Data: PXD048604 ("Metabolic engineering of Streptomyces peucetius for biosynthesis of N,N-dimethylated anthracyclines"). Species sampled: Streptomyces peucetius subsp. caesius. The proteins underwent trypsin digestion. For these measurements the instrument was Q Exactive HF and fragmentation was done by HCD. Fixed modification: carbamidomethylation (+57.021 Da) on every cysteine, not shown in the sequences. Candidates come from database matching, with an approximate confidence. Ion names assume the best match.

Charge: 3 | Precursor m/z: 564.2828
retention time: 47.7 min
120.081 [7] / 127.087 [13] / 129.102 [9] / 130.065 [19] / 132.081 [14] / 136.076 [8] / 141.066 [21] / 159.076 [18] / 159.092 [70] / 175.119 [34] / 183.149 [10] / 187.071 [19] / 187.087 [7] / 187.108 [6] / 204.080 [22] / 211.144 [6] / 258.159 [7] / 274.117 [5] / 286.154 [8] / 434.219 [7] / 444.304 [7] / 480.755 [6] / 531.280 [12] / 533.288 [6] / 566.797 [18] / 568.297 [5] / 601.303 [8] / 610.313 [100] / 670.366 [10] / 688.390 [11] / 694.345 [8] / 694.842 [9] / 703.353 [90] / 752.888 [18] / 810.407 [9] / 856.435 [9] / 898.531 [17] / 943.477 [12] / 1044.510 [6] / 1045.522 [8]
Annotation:
159.08	a2+
159.09	immonium W
175.12	y1+
187.07	b2+
258.16	int(VW-CO)
274.12	int(WS)
286.15	int(VW)
444.30	y3+
480.76	y7++
531.28	y8++
566.80	y9++
601.30	y10-H2O++
610.31	y10++
670.37	y5-NH3+
694.35	y11-H2O++
694.84	y11-NH3++
703.35	y11++
752.89	y12++
810.41	y13++
856.44	y6-NH3+
943.48	y7-NH3+
Best match: ADVWSATSWNELRR - confident, 99%
Modifications: none
Monoisotopic mass: 1689.8223 Da
Error: +2.5 ppm
Residues the ladder does not order: S8-E11, L12-R13